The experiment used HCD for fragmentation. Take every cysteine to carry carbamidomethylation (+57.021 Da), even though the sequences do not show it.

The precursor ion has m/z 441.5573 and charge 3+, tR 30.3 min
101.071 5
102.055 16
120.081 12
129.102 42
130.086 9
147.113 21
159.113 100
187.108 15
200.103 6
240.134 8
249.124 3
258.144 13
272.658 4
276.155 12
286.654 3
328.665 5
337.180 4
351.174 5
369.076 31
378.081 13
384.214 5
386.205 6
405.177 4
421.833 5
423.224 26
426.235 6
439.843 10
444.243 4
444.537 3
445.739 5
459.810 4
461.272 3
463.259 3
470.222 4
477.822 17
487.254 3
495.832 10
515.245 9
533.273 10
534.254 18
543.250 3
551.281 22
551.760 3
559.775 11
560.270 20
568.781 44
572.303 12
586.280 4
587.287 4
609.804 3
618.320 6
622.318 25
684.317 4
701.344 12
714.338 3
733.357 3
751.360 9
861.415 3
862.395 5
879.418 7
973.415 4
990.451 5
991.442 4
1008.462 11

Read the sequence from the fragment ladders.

Charge 3+ and m/z 441.5573 put the neutral mass of the precursor at 1321.650 Da.

The y ladder begins at 19.018 (water plus a proton) and is read from the C-terminus:
y1 147.113: +128.095 = K
y2 276.155: +129.042 = E
y3 423.224: +147.069 = F
y4 551.281: +128.057 = Q
y5 622.318: +71.037 = A
y6 751.360: +129.042 = E
y7 879.418: +128.058 = Q
y8 1008.462: +129.044 = E
From the last y ion up to MH+: 314.20 = a stretch that the mass alone does not identify

The b ladder begins at 1.007 (a proton) and is read from the N-terminus:
b2 187.108: +186.101 = maybe S + V; order not shown
b4 444.243: +257.135 = maybe A + W, or E + K, or R + T; order not shown
b5 572.303: +128.060 = Q
b6 701.344: +129.041 = E

b 187.108 plus y 1008.462 differs from the neutral mass plus two protons by 128.09 = K

Combined: [gap 186.101]KEQEAQFEK. These steps give only the mass of each gap.

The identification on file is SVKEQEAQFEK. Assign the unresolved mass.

186.101 Da is SV, whose residues add up to 186.100.
The whole peptide comes to 1321.651 Da, against 1321.650 measured.

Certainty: very high
Peak identities:
* 101.071 = imm. Q
* 102.055 = imm. E
* 120.081 = imm. F
* 129.102 = y(1)-18
* 130.086 = y(1)-17
* 147.113 = y(1)
* 159.113 = a(2)
* 187.108 = b(2)
* 200.103 = internal AQ
* 258.144 = y(2)-18
* 276.155 = y(2)
* 286.654 = b(5)(2+)
* 351.174 = b(6)(2+)
* 386.205 = internal KEQ
* 405.177 = internal QFE
* 423.224 = y(3)
* 426.235 = b(4)-18
* 444.243 = b(4)
* 515.245 = internal KEQE
* 533.273 = y(4)-18
* 534.254 = y(4)-17
* 551.281 = y(4)
* 559.775 = y(9)-18(2+)
* 560.270 = y(9)-17(2+)
* 568.781 = y(9)(2+)
* 572.303 = b(5)
* 609.804 = y(10)-17(2+)
* 618.320 = y(10)(2+)
* 622.318 = y(5)
* 684.317 = b(6)-17
* 701.344 = b(6)
* 733.357 = y(6)-18
* 751.360 = y(6)
* 861.415 = y(7)-18
* 862.395 = y(7)-17
* 879.418 = y(7)
* 990.451 = y(8)-18
* 991.442 = y(8)-17
* 1008.462 = y(8)